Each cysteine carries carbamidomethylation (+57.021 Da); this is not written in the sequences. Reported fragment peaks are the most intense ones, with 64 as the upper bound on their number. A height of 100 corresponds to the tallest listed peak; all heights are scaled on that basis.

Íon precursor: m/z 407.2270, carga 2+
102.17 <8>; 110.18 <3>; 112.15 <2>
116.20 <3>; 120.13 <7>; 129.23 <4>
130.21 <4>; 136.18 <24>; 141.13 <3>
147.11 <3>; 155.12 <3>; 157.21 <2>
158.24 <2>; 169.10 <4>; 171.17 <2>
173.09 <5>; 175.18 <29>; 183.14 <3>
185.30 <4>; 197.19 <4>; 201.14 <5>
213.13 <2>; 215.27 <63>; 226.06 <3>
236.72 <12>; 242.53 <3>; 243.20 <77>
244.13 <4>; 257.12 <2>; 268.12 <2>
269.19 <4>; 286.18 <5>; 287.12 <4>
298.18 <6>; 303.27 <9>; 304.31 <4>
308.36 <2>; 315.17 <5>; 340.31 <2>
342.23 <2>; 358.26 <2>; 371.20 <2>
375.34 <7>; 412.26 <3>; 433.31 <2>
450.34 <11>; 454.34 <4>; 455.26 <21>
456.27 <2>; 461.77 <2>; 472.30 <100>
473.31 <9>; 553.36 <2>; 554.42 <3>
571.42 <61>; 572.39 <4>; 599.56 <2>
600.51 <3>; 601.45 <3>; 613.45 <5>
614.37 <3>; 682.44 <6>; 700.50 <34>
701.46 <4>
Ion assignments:
y1-18	157.21
y1	175.18
a2	215.27
y4^2+	236.72
b2	243.20
b3	342.23
y3-17	358.26
y3	375.34
y4-18	454.34
y4-17	455.26
y4-17 13C	456.27
y4	472.30
y4 13C	473.31
y5-18	553.36
y5	571.42
y5 13C	572.39
y6-18	682.44
y6	700.50
y6 13C	701.46
Ranked matches:
1) IEVPAER [99%]
Modified residues: none
Calculated mass: 812.4392 Da
Mass error: +0.3 ppm
Intensity explained: 70%
Bonds covered: 5 of 6
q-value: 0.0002
Protein's organism: Deinococcus radiodurans
Neutral mass: 812.439 Da
Order not shown by the fragments: A5-E6

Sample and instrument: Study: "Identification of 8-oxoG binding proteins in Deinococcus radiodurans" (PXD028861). The sample originates from Deinococcus radiodurans R1 = ATCC 13939 = DSM 20539. The proteins were cleaved with trypsin. Peptide fragmentation: HCD. The fragment scans are low resolution (about ±0.5 m/z).